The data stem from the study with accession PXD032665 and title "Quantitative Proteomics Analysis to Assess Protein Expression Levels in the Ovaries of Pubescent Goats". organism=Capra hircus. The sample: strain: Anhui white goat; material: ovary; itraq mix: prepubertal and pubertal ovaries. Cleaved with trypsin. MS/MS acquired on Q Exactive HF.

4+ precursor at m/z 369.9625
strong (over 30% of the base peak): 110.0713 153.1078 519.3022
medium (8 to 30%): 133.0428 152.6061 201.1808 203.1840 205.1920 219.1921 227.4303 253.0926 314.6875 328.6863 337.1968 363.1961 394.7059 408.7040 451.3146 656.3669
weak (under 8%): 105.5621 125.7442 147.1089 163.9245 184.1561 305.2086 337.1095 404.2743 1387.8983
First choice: (+304.21)-VDHC(+57.02)PIK(+304.21) (0.90)
Mods: an iTRAQ 8-plex tag on the N-terminus, carbamidomethylation on C4 and an iTRAQ 8-plex tag on K7
Chemical formula: C51[13C]14H109N17[15N]2O17S
Calculated mass: 1475.8380 Da
Precursor mass error: -11.6 ppm
Intensity explained: 37%
Bond coverage: 5 of 6
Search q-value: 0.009
Precursor neutral mass: 1475.821 Da
Peaks accounted for: y_1 451.3146, b_1 404.2743, b_2 519.3022, b_3 656.3669, b_3^2 328.6863, b_4^2 408.7040, immonium H 110.0713, immonium C(cam) 133.0428, intact tag 305.2086